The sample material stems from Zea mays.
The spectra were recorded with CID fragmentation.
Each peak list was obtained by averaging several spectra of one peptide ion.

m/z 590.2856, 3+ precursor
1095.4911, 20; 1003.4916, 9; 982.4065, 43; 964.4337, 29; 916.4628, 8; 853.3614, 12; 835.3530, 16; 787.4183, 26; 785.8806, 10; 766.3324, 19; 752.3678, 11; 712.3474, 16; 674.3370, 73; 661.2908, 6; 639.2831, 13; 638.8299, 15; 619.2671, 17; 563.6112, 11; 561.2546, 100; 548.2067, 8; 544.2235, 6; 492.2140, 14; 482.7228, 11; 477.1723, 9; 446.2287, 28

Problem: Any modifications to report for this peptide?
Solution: Nope.

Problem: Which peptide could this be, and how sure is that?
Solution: KMETEFSELLDAAER (0.99)

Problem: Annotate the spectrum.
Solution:
446.2287: y4
544.2235: y5-NH3
561.2546: y5
619.2671: b5
674.3370: y6
766.3324: b6
787.4183: y7
835.3530: b7-H2O
853.3614: b7
916.4628: y8
982.4065: b8
1003.4916: y9
1095.4911: b9

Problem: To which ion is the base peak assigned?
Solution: mz=561.2546; ion=y5; description=the last 5 residues (DAAER), charge 1+

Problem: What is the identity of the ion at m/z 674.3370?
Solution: The ion at m/z 674.3370 is y6, corresponding to the last 6 residues (LDAAER), charge 1+.

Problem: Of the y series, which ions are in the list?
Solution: y4, y5, y6, y7, y8 and y9.